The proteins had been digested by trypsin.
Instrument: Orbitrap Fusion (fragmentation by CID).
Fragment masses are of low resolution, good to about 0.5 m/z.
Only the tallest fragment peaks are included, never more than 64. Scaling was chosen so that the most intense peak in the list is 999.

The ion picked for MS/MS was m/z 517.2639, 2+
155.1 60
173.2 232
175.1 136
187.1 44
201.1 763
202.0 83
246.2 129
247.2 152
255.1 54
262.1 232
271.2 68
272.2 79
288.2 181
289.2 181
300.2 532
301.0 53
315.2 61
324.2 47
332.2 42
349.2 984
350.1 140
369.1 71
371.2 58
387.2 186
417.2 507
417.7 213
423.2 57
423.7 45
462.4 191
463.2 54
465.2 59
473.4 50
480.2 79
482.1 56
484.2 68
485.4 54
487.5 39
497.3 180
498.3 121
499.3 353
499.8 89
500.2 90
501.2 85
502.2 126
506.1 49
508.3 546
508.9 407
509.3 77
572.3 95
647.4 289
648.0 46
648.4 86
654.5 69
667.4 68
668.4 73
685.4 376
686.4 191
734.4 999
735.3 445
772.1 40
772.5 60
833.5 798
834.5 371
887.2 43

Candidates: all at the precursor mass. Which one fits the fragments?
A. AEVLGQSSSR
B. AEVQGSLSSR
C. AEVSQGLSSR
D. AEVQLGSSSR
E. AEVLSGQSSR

Selected: C, AEVSQGLSSR.

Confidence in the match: confident, 99%
Peak labels: a2 173.2 | y1 175.1 | b2 201.1 | y2 262.1 | a3 272.2 | b3 300.2 | y6(2+) 324.2 | y3-NH3 332.2 | y3 349.2 | y3+i 350.1 | b4-H2O 369.1 | b4 387.2 | y8(2+) 417.2 | y4 462.4 | y4+i 463.2 | b5-H2O 497.3 | y5-NH3 502.2 | parent-H2O(2+) 508.3 | b6 572.3 | y6 647.4 | b7-H2O 667.4 | b7-NH3 668.4 | b7 685.4 | b7+i 686.4 | y7 734.4 | y7+i 735.3 | b8 772.5 | y8 833.5 | y8+i 834.5